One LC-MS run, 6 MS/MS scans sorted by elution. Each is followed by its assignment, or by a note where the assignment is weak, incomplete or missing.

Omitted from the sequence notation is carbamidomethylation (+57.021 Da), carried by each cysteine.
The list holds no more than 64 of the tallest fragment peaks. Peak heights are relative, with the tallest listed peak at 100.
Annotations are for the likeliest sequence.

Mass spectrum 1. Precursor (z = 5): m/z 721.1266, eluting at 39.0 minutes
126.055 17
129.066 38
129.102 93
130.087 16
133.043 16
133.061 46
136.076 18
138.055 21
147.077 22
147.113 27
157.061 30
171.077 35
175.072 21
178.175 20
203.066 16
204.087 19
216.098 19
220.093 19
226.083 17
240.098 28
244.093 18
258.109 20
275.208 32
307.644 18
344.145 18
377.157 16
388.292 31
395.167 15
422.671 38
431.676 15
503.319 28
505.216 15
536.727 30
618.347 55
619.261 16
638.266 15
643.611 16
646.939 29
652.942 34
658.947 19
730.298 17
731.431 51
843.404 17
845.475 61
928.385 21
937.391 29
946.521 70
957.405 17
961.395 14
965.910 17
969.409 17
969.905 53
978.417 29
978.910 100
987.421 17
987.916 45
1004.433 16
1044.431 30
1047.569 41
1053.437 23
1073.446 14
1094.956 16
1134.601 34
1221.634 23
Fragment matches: 147.113 (y1+ +K) | 275.208 (y2+ +K) | 388.292 (y3+ +L) | 503.319 (y4+ +D) | 618.347 (y5+ +D) | 731.431 (y6+ +I) | 845.475 (y7+ +N) | 946.521 (y8+ +T) | 1047.569 (y9+ +T) | 1134.601 (y10+ +S) | 1221.634 (y11+ +S) | 258.109 (b2+ +EQ) | 395.167 (b3+ +H) | 431.676 (b7++) | 937.391 (b17++) | 987.916 (b18++ +T) | 658.947 (b18+++) | 1053.437 (b19++ +M) | 129.102 (y1-H2O+) | 130.087 (y1-NH3+) | 240.098 (b2-H2O+) | 377.157 (b3-H2O+) | 505.216 (b4-H2O+) | 730.298 (b6-NH3+) | 422.671 (b7-H2O++) | 536.727 (b9-H2O++) | 928.385 (b17-H2O++) | 978.910 (b18-H2O++) | 1044.431 (b19-H2O++) | 1094.956 (b20-H2O++) | 129.066 (internal AG) | 147.077 (internal SS-CO) | 157.061 (internal SS-H2O) | 175.072 (internal SS) | 203.066 (internal SD) | 216.098 (internal TN) | 244.093 (internal N[+0.9840]Q) | 344.145 (internal DLD)
Hits:
- EQHQHSDLDSN[+0.9840]QTHSAGTMTSSSSTTNIDDLKK - 0.55
- EQHQHSDLDSNQ[+0.9840]THSAGTMTSSSSTTNIDDLKK - 0.30
The peaks do not settle the modification site.
Precursor neutral mass: 3600.597 Da

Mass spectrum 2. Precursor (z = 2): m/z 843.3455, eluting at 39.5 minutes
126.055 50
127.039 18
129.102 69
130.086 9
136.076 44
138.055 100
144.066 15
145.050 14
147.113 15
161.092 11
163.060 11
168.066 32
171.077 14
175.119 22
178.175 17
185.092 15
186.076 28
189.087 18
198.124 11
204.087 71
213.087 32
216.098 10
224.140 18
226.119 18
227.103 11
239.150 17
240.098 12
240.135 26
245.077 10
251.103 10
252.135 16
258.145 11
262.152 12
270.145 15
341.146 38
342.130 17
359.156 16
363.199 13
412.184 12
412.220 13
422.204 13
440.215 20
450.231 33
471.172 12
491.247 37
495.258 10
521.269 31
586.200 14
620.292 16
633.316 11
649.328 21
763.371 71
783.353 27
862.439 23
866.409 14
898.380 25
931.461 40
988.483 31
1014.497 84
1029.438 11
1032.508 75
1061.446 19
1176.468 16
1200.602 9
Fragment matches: 175.119 (y1+ +R) | 262.152 (y2+ +S) | 363.199 (y3+ +T) | 450.231 (y4+ +S) | 521.269 (y5+ +A) | 649.328 (y6+ +Q) | 763.371 (y7+ +N) | 862.439 (y8+ +V) | 1029.438 (y9+ +S[+79.9663]) | 189.087 (b2+ +TS) | 931.461 (y9-H3PO4+) | 1032.508 (y10-H3PO4+) | 171.077 (b2-H2O+) | 359.156 (b4-H3PO4+) | 161.092 (a2+)
Hits:
- TSTS[+79.9663]VTS[+79.9663]VNQASTSR - 0.45
- TST[+79.9663]SVTS[+79.9663]VNQASTSR - 0.40
- TS[+79.9663]TSVTS[+79.9663]VNQASTSR - 0.05
The peaks do not settle the modification site.
Precursor neutral mass: 1684.676 Da

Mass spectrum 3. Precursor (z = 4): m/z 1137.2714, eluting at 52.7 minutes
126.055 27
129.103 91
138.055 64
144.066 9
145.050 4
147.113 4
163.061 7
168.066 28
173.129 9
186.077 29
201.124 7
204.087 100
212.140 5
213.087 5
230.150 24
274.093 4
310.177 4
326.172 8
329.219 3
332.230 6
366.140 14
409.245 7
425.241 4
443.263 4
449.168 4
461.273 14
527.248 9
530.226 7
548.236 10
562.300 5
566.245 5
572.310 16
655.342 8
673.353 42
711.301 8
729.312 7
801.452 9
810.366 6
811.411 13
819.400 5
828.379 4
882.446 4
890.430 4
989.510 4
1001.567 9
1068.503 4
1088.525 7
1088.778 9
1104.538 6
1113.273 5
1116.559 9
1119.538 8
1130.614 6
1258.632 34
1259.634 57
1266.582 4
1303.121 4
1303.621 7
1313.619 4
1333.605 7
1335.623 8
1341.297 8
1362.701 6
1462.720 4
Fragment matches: 147.113 (y1+ +K) | 332.230 (y3+ +GK) | 461.273 (y4+ +E) | 673.353 (y6+ +PD) | 801.452 (y7+ +K) | 1001.567 (y9+ +SL) | 1130.614 (y10+ +E) | 1362.701 (y12+ +TM) | 201.124 (b2+ +VT) | 329.219 (b3+ +K) | 129.103 (y1-H2O+) | 443.263 (y4-H2O+) | 655.342 (y6-H2O+) | 409.245 (b4-NH3+) | 173.129 (a2+)
Hits:
- VTKPDLVHQEAVDKEES[+79.9663]YESSGEHES[+79.9663]LTMESLKPDEGKK - 0.15
- VTKPDLVHQEAVDKEES[+79.9663]YES[+79.9663]SGEHESLTMESLKPDEGKK - 0.10
- VTKPDLVHQEAVDKEESYES[+79.9663]SGEHES[+79.9663]LTMESLKPDEGKK - 0.10
- VTKPDLVHQEAVDKEES[+79.9663]YESS[+79.9663]GEHESLTMESLKPDEGKK - 0.10
The peaks do not settle the modification site.
Precursor neutral mass: 4545.056 Da

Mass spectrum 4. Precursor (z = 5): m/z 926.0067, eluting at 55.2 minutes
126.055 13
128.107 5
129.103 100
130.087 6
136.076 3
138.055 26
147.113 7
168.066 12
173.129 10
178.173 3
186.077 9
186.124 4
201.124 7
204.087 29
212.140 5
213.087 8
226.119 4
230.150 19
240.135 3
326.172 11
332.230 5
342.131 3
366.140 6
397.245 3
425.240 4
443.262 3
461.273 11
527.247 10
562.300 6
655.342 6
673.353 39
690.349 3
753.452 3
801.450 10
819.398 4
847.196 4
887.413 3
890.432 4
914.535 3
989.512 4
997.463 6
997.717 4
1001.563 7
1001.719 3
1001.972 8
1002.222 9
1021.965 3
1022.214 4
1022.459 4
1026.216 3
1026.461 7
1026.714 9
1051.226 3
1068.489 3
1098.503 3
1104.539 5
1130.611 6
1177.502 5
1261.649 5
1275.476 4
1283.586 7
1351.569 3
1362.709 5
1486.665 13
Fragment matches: 147.113 (y1+ +K) | 332.230 (y3+ +GK) | 461.273 (y4+ +E) | 673.353 (y6+ +PD) | 801.450 (y7+ +K) | 914.535 (y8+ +L) | 1001.563 (y9+ +S) | 1130.611 (y10+ +E) | 1261.649 (y11+ +M) | 201.124 (b2+ +VT) | 753.452 (b7+) | 129.103 (y1-H2O+) | 130.087 (y1-NH3+) | 443.262 (y4-H2O+) | 655.342 (y6-H2O+) | 173.129 (a2+) | 326.172 (internal PDL) | 342.131 (internal PDE) | 425.240 (internal PDLV) | 527.247 (internal PDEGK) | 562.300 (internal PDLVH) | 136.076 (immonium Y)
Hits:
- VTKPDLVHQEAVDKEES[+79.9663]YES[+79.9663]S[+79.9663]GEHESLTMESLKPDEGKK - 0.15
- VTKPDLVHQEAVDKEES[+79.9663]YES[+79.9663]SGEHES[+79.9663]LTMESLKPDEGKK - 0.15
- VTKPDLVHQEAVDKEES[+79.9663]YESS[+79.9663]GEHES[+79.9663]LTMESLKPDEGKK - 0.15
- VTKPDLVHQEAVDKEESYES[+79.9663]S[+79.9663]GEHES[+79.9663]LTMESLKPDEGKK - 0.10
The peaks do not settle the modification site.
Precursor neutral mass: 4624.997 Da

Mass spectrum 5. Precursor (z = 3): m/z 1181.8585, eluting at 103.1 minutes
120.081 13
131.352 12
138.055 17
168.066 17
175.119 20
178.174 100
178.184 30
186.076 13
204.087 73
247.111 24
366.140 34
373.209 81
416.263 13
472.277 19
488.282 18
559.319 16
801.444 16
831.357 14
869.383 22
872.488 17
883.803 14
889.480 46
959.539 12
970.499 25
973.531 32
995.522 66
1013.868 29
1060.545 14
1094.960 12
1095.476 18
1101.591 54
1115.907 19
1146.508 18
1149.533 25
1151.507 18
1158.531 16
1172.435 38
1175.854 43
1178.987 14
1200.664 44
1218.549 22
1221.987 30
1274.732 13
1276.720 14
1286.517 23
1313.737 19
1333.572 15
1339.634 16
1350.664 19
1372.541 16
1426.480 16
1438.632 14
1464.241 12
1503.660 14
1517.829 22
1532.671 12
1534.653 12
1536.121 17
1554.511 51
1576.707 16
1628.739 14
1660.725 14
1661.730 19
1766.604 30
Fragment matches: 175.119 (y1+ +R) | 488.282 (y4+ +EIA) | 559.319 (y5+ +A) | 801.444 (y7+ +EI) | 872.488 (y8+ +A) | 973.531 (y9+ +T) | 1101.591 (y10+ +Q) | 1200.664 (y11+ +V) | 1313.737 (y12+ +I) | 1517.829 (y14+ +GF) | 889.480 (y16++ +PY) | 995.522 (y18++ +PD) | 1554.511 (b13+) | 1766.604 (b15+ +PD) | 883.803 (b15++) | 1013.868 (b17++ +PY) | 1115.907 (b19++ +GF) | 1172.435 (b20++ +I) | 1221.987 (b21++ +V) | 1175.854 (precursor-H2O+++) | 120.081 (immonium F)
Hits:
- S[+79.9663]QGPRDTDDDEEEPDPYGFIVQTAEIAEIAR - 0.85
Chemical formula: C147H224N39O61P | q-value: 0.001 | Precursor neutral mass: 3542.554 Da

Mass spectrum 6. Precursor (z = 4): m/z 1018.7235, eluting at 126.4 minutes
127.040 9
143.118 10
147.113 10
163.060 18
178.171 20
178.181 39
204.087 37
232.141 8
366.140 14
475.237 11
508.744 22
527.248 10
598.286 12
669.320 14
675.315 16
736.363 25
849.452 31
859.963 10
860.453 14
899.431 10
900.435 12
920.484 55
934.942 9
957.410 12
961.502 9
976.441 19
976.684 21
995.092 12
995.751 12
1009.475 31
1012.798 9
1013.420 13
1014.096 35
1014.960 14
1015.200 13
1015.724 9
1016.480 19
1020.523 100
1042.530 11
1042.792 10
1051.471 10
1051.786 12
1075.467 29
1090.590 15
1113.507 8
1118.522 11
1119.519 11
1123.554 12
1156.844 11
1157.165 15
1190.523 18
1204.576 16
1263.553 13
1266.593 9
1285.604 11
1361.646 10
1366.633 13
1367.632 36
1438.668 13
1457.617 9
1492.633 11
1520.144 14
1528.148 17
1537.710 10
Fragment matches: 147.113 (y1+ +K) | 736.363 (y6+) | 849.452 (y7+ +L) | 920.484 (y8+ +A) | 1090.590 (y10+ +GI) | 1113.507 (y31+++) | 1263.553 (y35+++) | 1537.710 (b14+) | 1520.144 (b29++) | 1190.523 (b22-H2O++) | 143.118 (a2+)
Hits:
- GILGYTEDQVVSCDFNSNSHSSTFDAGAGIALNDNFVK + a sodium ion in place of a proton (+21.982 Da) (site open) - 0.40
Precursor neutral mass: 4070.865 Da

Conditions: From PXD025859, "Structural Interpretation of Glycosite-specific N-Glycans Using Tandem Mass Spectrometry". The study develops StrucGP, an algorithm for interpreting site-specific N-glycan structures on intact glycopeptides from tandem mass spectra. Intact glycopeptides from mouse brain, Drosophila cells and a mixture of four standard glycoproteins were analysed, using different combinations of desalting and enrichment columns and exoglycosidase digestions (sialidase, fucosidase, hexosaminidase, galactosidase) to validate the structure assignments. Proteins reduced (DTT), alkylated (iodoacetamide), trypsin digested twice, desalted on C18/HLB; intact glycopeptides enriched by Oasis MAX and/or ZIC-HILIC in different orders; some treated with exoglycosidases; LC-MS/MS on Orbitrap Fusion Lumos with stepped collision energy. Experimental condition: organism: Mus musculus; material: brain; treatment: untreated; extract: MAX glycopeptide enrichment. The peptides come from proteins digested with trypsin. How were the spectra acquired? On Orbitrap Fusion Lumos, using HCD.